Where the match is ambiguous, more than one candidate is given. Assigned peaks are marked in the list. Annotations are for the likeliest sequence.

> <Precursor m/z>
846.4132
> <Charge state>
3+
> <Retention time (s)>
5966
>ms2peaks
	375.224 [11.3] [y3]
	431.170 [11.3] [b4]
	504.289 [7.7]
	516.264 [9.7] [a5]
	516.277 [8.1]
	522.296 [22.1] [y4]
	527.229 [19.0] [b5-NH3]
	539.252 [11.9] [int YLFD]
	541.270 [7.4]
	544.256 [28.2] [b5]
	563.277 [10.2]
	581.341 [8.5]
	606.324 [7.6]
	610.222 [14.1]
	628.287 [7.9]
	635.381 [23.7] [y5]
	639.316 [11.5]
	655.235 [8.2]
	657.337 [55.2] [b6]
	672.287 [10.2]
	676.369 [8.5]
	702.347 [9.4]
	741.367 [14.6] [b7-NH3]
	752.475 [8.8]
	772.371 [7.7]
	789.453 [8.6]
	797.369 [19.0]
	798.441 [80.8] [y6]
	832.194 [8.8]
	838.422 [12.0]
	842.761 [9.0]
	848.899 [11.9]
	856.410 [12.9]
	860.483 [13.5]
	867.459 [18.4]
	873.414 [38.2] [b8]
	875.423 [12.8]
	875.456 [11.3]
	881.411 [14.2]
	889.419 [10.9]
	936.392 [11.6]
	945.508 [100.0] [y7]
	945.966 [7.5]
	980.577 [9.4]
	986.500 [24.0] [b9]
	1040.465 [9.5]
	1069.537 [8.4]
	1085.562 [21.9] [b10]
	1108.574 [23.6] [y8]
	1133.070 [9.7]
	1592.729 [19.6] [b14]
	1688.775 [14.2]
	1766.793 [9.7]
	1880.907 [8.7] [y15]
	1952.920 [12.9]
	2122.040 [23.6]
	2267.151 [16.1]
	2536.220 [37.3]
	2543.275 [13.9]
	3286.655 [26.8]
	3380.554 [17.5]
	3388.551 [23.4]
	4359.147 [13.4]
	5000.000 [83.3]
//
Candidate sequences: {"MGNQLLTDLVDDNYFYLFDLK": 0.99}
Chemical formula: C117H173N25O36S
Theoretical neutral mass: 2536.2196 Da
Error: -0.7 ppm
Matched intensity: 45%
Observed mass: 2536.218 Da

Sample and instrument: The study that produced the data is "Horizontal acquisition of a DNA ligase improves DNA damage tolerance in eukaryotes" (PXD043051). Derived from Adineta vaga. Experimental condition: material: whole animal soluble protein extract. The peptides come from proteins digested with trypsin. The spectra were recorded on timsTOF Pro.